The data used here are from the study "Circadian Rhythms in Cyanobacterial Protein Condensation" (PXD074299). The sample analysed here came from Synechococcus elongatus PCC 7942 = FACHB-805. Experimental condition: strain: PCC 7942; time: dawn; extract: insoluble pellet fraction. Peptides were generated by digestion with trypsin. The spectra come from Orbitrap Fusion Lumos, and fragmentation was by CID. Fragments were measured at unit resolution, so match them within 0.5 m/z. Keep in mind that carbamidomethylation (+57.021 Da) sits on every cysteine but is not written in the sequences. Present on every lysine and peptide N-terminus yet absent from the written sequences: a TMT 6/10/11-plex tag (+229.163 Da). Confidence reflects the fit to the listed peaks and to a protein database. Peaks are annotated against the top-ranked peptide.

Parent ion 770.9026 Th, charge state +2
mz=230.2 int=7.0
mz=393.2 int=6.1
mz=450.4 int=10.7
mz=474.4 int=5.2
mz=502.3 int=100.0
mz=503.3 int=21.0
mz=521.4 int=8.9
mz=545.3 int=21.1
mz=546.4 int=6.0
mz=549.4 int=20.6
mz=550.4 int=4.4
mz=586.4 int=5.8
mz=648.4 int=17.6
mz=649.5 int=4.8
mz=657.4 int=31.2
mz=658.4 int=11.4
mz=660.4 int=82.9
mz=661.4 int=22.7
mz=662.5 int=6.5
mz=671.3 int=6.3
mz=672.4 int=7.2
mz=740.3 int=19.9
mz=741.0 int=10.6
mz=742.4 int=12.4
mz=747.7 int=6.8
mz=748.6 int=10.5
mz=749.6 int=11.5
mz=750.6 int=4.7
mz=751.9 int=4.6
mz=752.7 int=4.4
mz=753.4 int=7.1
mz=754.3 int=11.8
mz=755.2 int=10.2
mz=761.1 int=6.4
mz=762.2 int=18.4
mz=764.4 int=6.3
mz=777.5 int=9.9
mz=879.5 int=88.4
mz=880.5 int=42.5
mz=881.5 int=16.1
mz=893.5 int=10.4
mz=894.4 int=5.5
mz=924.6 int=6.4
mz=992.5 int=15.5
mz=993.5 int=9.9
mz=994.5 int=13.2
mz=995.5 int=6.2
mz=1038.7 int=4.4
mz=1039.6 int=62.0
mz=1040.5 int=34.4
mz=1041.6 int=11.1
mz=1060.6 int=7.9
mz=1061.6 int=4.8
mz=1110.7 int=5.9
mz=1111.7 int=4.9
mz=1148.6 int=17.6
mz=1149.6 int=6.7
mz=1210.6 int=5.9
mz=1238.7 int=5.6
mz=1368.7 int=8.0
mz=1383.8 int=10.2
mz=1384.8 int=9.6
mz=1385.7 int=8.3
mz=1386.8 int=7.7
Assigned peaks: 502.3 y4, 1039.6 b7, 1040.5 b7 iso1, 503.3 y4 iso1, 549.4 b3, 762.2 prec-18^2+, 648.4 b4, 1148.6 y10, 992.5 y8, 450.4 b2, 893.5 y7, 777.5 b5, 993.5 y8 iso1, 521.4 a3, 1149.6 y10 iso1, 924.6 b6, 764.4 y6, 393.2 b1, 1110.7 b8, 1238.7 b9, 894.4 y7 iso1, 1111.7 b8 iso1, 649.5 b4 iso1, 550.4 b3 iso1
Rank 1: YGVVEFDAQQR
Confidence in the match: very high
Modified residues: only the fixed ones
Elemental formula: C66[13C]4H106N17[15N]O21
Calculated monoisotopic mass: 1539.7884 Da
Share of listed intensity explained: 42%
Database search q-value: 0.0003
Protein match: Glucose-1-phosphate thymidylyltransferase (Synpcc7942_2101, Q31LD8)
Measured neutral mass: 1539.791 Da
Residues the ladder does not order: Q10-R11